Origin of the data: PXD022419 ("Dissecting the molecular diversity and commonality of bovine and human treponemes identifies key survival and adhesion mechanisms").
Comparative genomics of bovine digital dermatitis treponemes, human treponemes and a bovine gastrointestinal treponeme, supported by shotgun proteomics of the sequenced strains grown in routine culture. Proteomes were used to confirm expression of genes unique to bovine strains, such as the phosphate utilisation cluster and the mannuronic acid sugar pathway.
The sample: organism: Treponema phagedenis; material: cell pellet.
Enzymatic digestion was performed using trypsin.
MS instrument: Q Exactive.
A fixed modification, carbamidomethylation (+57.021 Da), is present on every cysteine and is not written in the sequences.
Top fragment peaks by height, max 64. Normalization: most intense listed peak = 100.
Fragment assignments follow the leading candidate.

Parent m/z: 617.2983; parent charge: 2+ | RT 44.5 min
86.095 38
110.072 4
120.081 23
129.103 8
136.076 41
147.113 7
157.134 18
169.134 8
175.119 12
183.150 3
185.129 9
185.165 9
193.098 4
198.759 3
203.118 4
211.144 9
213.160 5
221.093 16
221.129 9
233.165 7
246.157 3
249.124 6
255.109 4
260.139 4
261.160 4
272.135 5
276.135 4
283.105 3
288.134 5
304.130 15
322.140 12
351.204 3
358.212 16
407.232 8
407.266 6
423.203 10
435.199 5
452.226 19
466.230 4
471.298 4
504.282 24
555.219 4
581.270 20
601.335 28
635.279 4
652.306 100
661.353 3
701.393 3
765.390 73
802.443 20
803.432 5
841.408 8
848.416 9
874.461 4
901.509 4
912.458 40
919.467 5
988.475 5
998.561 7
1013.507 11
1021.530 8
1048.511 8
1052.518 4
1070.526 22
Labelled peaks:
- 652.31: y5
- 765.39: y6
- 136.08: immonium Y
- 912.46: y7
- 86.10: immonium L/I
- 120.08: immonium F
- 1070.53: y9
- 581.27: y4
- 452.23: y3
- 157.13: internal IA-28
- 221.09: b2
- 304.13: b3-18
- 322.14: b3
- 175.12: y1
- 1013.51: y8
- 185.13: internal IA
- 221.13: internal TF-28
- 233.17: internal FI-28
- 249.12: internal TF
- 435.20: y3-17
- 272.14: y2-17
- 1052.52: y9-18
- 193.10: a2
- 635.28: y5-17
- 261.16: internal FI
Interpretation: YGTFIAEYNR
Confidence: 0.99
Other contenders: none close
Modified residues: none
Precursor error: -0.4 ppm
Cleavages seen: 8 of 9
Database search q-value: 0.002
From protein: Chaperone protein HtpG (htpG, A0AAE6M825)
Order not shown by the fragments: Y8-N9